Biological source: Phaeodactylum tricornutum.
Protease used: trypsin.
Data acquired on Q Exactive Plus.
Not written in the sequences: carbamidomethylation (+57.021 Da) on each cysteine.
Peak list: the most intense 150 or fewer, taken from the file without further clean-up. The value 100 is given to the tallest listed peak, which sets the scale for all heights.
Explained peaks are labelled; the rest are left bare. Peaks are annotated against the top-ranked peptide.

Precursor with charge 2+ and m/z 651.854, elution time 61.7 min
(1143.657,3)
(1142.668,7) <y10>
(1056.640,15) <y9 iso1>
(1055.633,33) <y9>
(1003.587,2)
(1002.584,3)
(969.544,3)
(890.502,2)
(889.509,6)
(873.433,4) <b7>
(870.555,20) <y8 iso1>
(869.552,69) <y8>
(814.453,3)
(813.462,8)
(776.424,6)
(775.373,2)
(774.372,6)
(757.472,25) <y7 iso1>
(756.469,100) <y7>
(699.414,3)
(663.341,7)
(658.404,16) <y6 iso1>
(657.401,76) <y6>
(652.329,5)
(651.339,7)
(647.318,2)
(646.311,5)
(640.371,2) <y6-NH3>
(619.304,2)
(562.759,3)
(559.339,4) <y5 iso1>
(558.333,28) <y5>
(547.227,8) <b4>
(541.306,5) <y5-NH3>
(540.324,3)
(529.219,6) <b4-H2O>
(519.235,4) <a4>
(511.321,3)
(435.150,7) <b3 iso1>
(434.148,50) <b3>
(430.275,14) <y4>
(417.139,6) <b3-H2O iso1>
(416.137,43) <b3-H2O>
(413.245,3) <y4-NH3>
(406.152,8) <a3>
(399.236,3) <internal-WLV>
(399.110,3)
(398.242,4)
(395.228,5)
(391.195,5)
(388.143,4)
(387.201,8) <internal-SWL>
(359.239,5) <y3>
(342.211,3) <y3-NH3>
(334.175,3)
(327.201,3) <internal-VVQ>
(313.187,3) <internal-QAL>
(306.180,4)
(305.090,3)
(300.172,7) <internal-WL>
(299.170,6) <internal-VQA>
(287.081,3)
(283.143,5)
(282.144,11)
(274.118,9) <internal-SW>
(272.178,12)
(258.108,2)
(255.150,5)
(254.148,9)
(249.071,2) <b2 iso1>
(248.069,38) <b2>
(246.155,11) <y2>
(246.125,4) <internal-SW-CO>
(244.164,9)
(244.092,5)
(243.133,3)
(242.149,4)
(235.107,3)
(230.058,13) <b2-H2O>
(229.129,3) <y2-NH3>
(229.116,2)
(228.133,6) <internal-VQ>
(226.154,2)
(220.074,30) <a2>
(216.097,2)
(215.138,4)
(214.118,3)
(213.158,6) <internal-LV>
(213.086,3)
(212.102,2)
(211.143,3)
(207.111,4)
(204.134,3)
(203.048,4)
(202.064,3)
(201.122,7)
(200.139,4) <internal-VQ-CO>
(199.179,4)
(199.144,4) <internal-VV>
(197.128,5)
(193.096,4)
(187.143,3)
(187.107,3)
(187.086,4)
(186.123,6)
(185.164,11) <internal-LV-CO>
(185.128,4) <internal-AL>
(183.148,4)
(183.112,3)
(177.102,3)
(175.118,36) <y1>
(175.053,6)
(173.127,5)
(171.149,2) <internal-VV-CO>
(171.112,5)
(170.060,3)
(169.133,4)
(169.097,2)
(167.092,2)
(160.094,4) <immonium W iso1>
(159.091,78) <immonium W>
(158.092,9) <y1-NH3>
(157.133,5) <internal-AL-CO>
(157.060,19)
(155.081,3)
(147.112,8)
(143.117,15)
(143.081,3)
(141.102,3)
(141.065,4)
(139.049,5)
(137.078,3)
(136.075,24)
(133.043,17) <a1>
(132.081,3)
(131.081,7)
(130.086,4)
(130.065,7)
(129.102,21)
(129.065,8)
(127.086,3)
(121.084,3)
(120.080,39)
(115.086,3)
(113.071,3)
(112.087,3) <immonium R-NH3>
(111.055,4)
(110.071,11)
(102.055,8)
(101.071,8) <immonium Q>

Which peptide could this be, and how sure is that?
CSWLVVQALAR
Conf.: secure